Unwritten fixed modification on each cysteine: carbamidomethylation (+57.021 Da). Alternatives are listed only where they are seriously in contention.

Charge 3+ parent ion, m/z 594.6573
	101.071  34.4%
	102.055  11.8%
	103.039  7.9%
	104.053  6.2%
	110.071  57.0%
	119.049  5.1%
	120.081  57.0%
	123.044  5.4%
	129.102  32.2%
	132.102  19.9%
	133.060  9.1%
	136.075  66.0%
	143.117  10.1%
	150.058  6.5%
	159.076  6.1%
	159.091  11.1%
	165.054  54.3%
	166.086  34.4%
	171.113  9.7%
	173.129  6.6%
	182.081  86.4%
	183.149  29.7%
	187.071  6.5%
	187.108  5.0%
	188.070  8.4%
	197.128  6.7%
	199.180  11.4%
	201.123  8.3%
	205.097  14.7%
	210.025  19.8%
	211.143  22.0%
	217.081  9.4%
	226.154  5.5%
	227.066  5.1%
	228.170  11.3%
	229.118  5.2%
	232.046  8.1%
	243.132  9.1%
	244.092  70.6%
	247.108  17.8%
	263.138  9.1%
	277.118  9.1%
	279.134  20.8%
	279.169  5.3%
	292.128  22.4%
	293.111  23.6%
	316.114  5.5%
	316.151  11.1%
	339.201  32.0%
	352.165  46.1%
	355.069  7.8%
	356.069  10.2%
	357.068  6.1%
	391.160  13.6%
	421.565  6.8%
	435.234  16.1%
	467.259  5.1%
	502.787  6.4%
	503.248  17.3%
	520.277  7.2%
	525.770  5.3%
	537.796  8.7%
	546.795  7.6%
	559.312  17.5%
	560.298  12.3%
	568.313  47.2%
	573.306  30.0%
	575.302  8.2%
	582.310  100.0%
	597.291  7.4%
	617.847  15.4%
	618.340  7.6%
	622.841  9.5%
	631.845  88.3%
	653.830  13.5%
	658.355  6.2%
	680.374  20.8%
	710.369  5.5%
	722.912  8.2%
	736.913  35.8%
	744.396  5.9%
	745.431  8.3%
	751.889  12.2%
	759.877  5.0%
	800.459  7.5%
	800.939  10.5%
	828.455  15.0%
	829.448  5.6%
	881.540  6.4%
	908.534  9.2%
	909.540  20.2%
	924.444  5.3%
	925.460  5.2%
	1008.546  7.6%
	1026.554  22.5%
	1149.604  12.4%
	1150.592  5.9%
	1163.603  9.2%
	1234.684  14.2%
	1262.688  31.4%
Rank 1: LGTDRITAPTHVPLQY, almost certain, 99%
Modifications: none
Chemical formula: C80H128N22O24
Precursor mass error: +1.6 ppm
Protein match: Serine--tRNA ligase, mitochondrial (SARS2, Q9NP81)
Assigned peaks:
101.07,imm(Q)
110.07,imm(H)
136.08,imm(Y)
143.12,a2
171.11,b2
182.08,y1
292.13,y2-H2O
293.11,y2-NH3
339.20,internal PLQ
435.23,internal PTHV
503.25,y4-NH3
520.28,y4
573.31,b11-H2O++
582.31,b11++
622.84,b12-H2O++
631.85,b12++
680.37,b13++
736.91,b14++
800.46,a8
800.94,b15++
828.46,b8
1008.55,b10-H2O
1026.55,b10
1234.68,a12
1262.69,b12

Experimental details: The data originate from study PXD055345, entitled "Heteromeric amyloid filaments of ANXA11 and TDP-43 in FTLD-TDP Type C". organism=Homo sapiens. Experimental condition: material: prefrontal cortex, sarkosyl-insoluble filament extract; clinical group: FTLD-TDP type C; extract: sarkosyl-insoluble, chymotrypsin digest; fraction: 1. The digesting enzyme was chymotrypsin. Peptides were fragmented with HCD and the spectra were recorded on Q Exactive Plus.